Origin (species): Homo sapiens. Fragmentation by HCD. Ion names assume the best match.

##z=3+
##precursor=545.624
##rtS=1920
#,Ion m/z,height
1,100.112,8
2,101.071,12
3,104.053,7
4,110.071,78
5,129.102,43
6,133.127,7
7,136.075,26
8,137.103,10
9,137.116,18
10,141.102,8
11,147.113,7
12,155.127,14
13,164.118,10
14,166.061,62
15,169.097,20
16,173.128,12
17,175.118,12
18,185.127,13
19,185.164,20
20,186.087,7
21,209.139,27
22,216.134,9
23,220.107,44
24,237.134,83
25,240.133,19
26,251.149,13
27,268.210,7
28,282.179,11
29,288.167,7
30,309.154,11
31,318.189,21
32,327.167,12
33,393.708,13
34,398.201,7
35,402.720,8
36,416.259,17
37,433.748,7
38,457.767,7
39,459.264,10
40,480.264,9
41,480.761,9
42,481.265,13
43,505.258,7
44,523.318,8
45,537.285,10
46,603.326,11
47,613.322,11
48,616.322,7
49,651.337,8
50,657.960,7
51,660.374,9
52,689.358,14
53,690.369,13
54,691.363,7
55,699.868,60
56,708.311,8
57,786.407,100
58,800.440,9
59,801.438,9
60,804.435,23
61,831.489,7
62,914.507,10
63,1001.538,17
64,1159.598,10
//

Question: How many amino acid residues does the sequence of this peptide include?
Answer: The peptide is 16 residues long.

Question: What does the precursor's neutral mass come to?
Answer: 1633.850 Da. Working: subtract the proton mass 1.00728 from the m/z, then multiply by 3.

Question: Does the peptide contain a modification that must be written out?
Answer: Modifications to report: none.

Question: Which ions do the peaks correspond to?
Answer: 175.12 y1, 416.26 y3, 689.36 y6, 786.41 y7, 393.71 y7++, 914.51 y8, 1001.54 y9, 1159.60 y11, 651.34 y13++, 699.87 y14++, 237.13 b2, 691.36 y14-NH3++, 616.32 b7-H2O, 209.14 a2, 141.10 internal PA-CO, 169.10 internal PA, 216.13 internal SK, 240.13 internal PAA, 327.17 internal PAAS, 398.20 internal PAASA, 101.07 Q immonium, 110.07 H immonium

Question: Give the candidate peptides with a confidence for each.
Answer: VHPAASASKPSADQIR (near certain)

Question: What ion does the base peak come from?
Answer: m/z 786.407 represents y7, namely the last 7 residues (PSADQIR), charge 1+.